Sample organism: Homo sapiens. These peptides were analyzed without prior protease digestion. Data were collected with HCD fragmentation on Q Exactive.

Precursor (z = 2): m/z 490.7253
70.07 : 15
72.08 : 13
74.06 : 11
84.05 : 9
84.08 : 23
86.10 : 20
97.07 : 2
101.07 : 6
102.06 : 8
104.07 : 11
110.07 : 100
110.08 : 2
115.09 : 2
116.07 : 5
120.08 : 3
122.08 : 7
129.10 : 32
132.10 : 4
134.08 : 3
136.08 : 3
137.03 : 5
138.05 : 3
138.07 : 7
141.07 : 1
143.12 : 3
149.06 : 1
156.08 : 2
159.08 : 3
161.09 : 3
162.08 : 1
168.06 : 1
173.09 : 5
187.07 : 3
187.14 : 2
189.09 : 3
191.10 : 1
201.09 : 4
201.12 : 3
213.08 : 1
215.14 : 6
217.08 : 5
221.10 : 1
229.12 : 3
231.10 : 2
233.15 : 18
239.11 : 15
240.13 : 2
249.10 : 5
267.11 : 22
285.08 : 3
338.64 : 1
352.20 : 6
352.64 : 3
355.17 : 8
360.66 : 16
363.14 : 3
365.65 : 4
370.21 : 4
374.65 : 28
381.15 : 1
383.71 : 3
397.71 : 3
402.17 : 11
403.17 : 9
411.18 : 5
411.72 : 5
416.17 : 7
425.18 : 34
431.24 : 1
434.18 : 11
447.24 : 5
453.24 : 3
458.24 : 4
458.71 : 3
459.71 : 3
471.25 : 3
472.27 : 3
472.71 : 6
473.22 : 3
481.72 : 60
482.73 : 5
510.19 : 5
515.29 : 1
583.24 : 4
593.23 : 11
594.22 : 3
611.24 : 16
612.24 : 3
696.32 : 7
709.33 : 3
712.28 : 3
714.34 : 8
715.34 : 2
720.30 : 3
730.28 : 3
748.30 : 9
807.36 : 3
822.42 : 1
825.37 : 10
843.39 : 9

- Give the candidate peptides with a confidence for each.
  HENETHTL (0.99)

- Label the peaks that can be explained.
  132.10 y1
233.15 y2
370.21 y3
471.25 y4
714.34 y6
843.39 y7
267.11 b2
381.15 b3
510.19 b4
611.24 b5
748.30 b6
374.65 b6²⁺
425.18 b7²⁺
215.14 y2-H2O
352.20 y3-H2O
453.24 y4-H2O
696.32 y6-H2O
825.37 y7-H2O
249.10 b2-H2O
363.14 b3-H2O
593.23 b5-H2O
594.22 b5-NH3
730.28 b6-H2O
365.65 b6-H2O²⁺
416.17 b7-H2O²⁺
239.11 a2
583.24 a5
481.72 precursor-H2O²⁺
213.08 int(ET-H2O)
231.10 int(ET)
74.06 T immonium
84.05 E-H2O immonium
86.10 L/I immonium
102.06 E immonium
110.07 H immonium

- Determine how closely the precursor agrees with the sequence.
  Against the calculated m/z of 490.7252, the error is +0.1 ppm.

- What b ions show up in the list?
  b2, b3, b4, b5, b6 and b7.

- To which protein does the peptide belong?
  Ninein (NIN, Q8N4C6), residues 658 to 665.